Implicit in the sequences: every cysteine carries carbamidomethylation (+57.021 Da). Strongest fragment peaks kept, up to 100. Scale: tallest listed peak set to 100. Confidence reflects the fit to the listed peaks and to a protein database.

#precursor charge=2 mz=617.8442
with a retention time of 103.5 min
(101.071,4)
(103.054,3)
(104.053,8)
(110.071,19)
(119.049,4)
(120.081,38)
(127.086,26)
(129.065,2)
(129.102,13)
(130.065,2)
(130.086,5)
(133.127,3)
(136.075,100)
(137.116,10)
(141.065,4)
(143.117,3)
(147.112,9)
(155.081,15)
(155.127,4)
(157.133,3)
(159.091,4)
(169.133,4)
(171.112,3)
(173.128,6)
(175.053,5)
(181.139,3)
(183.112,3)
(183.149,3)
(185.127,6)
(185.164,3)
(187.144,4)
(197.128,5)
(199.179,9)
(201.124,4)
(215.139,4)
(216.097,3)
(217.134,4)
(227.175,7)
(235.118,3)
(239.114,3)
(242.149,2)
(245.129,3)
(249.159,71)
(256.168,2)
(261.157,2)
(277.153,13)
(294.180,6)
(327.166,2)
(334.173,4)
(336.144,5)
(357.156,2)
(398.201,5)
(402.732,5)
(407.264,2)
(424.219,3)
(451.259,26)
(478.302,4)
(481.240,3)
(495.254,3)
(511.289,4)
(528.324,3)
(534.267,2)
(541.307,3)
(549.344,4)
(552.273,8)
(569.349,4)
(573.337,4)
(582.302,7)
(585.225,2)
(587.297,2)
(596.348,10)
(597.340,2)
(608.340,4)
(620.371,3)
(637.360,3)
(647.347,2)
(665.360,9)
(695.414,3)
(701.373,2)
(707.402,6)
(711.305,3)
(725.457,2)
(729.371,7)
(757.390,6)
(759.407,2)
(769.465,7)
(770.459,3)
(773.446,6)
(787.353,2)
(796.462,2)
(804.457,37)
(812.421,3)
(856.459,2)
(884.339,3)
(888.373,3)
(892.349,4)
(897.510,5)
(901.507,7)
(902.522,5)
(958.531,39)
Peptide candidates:
1) YIGPPSAAAIFK | 0.99
PTMs: none; Formula: C60H91N13O15; Monoisotopic mass: 1233.6758 Da; Intensity explained: 62%; Bonds covered: 10 of 11; Source protein: Pachytene checkpoint protein 2 homolog (TRIP13, Q15645); Protein positions: 318-329; Organism: Homo sapiens
Peak annotations:
- imm. F, 120.081
- int(GP-CO), 127.086
- y1-H2O, 129.102
- y1-NH3, 130.086
- imm. Y, 136.075
- int(IG-CO), 143.117
- y1, 147.112
- int(GP), 155.081
- int(AI-CO), 157.133
- int(IG), 171.112
- int(AI), 185.127
- a2, 249.159
- int(IF), 261.157
- b2, 277.153
- y2, 294.180
- int(PSAA), 327.166
- b3, 334.173
- int(PSAAA), 398.201
- y8^2, 402.732
- y3, 407.264
- int(PPSAA), 424.219
- y9^2, 451.259
- y4, 478.302
- int(PPSAAA), 495.254
- y5, 549.344
- y6, 620.371
- y7, 707.402
- b8, 757.390
- y8, 804.457
- y9, 901.507
- y10, 958.531

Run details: Organism: Homo sapiens. The sample: material: cultured cells; method: SILAC triplex (light, medium, heavy), Q Exactive HCD DDA; mixed cell types: embryonic stem cells, embryonic stem cell-derived MSC, bone marrow-derived MSC; extract: cytosolic protein fraction; fraction: 12. Fragmented using HCD.